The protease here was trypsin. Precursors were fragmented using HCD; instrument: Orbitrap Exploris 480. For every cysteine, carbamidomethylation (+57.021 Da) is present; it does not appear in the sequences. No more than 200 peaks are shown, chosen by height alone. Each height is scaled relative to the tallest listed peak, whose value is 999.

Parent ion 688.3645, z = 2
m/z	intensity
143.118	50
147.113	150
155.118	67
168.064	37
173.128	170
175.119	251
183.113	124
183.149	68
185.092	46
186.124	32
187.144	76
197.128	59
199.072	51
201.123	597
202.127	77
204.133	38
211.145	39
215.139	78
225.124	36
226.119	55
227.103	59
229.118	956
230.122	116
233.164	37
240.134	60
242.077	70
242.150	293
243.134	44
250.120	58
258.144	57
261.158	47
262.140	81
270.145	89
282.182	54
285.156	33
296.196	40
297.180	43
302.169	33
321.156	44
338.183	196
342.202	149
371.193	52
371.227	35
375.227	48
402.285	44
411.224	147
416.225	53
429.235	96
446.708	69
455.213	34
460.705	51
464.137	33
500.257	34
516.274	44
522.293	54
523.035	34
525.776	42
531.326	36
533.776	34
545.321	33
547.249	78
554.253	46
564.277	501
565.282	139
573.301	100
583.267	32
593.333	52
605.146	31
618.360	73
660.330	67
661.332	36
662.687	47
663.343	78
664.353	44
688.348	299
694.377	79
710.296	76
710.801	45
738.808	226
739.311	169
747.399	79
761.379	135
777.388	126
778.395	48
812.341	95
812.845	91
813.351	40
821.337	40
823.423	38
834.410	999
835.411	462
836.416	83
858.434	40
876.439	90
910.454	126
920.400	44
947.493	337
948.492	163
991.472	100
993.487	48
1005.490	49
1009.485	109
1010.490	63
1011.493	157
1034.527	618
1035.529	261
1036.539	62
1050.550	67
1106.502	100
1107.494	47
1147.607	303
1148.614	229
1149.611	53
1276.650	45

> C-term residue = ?
R, arginine.

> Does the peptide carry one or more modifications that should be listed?
No modification to report.

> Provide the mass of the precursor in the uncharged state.
Subtract 1.00728 from the m/z and multiply the result by 2: 1374.714 Da.

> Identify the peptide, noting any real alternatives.
#1 VELSIGNVPEYR (99%)

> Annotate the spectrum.
175.119 y1 | 338.183 y2 | 564.277 y4 | 663.343 y5 | 777.388 y6 | 834.410 y7 | 947.493 y8 | 1034.527 y9 | 1147.607 y10 | 1276.650 y11 | 229.118 b2 | 342.202 b3 | 429.235 b4 | 321.156 y2-NH3 | 547.249 y4-NH3 | 411.224 b4-H2O | 201.123 a2 | 197.128 internal-VP | 215.139 internal-EL-CO | 225.124 internal-EL-H2O | 227.103 internal-PE | 240.134 internal-SIG-H2O | 243.134 internal-EL | 258.144 internal-SIG | 285.156 internal-IGN | 371.227 internal-LSIG | 202.127 a2 isotope | 230.122 b2 isotope | 565.282 y4 isotope | 778.395 y6 isotope | 835.411 y7 isotope | 836.416 y7 2nd isotope | 948.492 y8 isotope | 1035.529 y9 isotope | 1036.539 y9 2nd isotope | 1148.614 y10 isotope | 1149.611 y10 2nd isotope

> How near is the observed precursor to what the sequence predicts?
Error in ppm: +0.1 (calculated m/z 688.3644).